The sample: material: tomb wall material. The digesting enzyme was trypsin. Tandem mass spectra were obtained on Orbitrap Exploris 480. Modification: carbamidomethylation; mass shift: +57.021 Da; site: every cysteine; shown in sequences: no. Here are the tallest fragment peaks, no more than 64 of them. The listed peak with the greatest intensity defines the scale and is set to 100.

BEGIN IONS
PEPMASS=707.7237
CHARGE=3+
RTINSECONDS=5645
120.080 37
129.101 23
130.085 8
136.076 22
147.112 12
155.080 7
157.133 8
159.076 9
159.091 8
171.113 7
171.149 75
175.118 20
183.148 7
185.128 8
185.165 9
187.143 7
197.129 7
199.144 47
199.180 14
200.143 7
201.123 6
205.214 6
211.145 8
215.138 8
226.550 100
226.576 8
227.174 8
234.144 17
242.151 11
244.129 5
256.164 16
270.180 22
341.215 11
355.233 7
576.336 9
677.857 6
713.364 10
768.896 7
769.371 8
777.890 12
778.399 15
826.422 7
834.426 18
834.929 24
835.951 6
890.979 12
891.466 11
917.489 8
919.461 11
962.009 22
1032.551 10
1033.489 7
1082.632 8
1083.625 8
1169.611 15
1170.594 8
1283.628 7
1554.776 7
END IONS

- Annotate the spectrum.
  129.101 -> y1-H2O+, 130.085 -> y1-NH3+, 147.112 -> y1+, 157.133 -> int. AL-CO, 159.076 -> int. GT, 171.113 -> int. VA, 171.149 -> a2+, 185.128 -> int. AL, 187.143 -> int. TL-CO, 197.129 -> int. TL-H2O, 199.144 -> b2+, 199.180 -> int. LI-CO, 201.123 -> int. LS, 215.138 -> int. TL, 227.174 -> int. LI, 234.144 -> y2+, 242.151 -> int. VAA, 256.164 -> int. AAL, 270.180 -> b3+, 341.215 -> b4+, 355.233 -> int. VAAL, 576.336 -> y6+, 677.857 -> y13++, 713.364 -> y14++, 768.896 -> y15-H2O++, 769.371 -> y15-NH3++, 777.890 -> y15++, 834.426 -> y16++, 834.929 -> y16++ isotope, 890.979 -> y17++, 917.489 -> y18-H2O++, 919.461 -> y9+, 962.009 -> y19++, 1032.551 -> y10+, 1169.611 -> y11+, 1554.776 -> y15+

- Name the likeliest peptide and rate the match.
  1. VVAALIEAANHIDDIAGTLSK | 0.99

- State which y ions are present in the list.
  y1, y2, y6, y9, y10, y11, y13, y14, y15, y16, y17 and y19.

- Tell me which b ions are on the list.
  b2, b3 and b4.

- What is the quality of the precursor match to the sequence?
  Since the calculated m/z is 707.7232, the error works out to +0.7 ppm.